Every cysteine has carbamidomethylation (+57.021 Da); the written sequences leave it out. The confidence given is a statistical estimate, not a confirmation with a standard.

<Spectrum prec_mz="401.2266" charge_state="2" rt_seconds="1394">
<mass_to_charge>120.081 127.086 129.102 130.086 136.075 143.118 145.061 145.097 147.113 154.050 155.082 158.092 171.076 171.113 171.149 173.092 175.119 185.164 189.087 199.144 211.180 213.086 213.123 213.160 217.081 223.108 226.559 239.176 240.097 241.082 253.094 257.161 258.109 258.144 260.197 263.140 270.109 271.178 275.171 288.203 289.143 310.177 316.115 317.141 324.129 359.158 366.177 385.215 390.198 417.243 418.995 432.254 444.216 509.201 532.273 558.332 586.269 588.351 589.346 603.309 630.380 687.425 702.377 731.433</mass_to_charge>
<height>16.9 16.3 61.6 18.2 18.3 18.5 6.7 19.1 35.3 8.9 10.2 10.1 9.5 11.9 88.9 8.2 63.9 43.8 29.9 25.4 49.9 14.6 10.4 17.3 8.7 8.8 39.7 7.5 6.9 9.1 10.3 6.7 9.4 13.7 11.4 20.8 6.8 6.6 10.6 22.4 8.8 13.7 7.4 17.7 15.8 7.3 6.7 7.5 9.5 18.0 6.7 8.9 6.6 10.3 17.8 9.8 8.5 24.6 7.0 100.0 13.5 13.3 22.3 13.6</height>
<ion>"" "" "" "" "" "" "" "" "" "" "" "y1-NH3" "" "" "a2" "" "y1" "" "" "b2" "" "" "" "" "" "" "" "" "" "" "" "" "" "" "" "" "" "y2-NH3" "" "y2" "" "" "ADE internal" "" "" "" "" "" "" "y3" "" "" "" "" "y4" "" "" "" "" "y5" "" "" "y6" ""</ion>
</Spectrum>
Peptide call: VVADEIR
Assignment confidence: almost certain
Calculated monoisotopic mass: 800.4392 Da; Explained intensity: 32%; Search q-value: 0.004; Neutral mass: 800.439 Da; Cleavage: one end was not made by the enzyme; Order not shown by the fragments: none

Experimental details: Sample organism: Fervidobacterium changbaicum. Experimental condition: strain: CBS-1; genome: CP026721. For digestion, trypsin was used. The peptides were measured on Orbitrap Exploris 480.